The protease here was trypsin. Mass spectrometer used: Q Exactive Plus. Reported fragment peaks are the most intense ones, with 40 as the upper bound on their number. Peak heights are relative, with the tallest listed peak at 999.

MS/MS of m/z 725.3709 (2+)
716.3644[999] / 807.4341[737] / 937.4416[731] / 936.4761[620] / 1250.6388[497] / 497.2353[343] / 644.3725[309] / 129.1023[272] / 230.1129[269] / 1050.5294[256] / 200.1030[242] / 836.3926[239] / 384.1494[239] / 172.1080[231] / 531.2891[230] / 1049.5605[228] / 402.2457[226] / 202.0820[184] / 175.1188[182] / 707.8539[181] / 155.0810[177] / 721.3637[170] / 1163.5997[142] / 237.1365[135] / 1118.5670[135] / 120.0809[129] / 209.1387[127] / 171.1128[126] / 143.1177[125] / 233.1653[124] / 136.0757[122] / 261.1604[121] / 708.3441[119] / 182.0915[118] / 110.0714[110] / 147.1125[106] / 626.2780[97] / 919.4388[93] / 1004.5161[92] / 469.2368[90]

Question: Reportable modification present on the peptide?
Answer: No.

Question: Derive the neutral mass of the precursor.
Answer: 1448.727 Da, obtained as 2 × (m/z − 1.00728).

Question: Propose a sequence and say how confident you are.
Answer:
1. QASNLEYLEQVR, 99%

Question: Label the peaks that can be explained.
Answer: 136.0757 imm. Y, 172.1080 a2, 175.1188 y1, 182.0915 b2-H2O, 200.1030 b2, 202.0820 SN internal, 384.1494 b4-NH3, 402.2457 y3, 497.2353 b5-NH3, 531.2891 y4, 626.2780 b6-NH3, 644.3725 y5, 716.3644 p-H2O++, 807.4341 y6, 936.4761 y7, 1049.5605 y8, 1163.5997 y9, 1250.6388 y10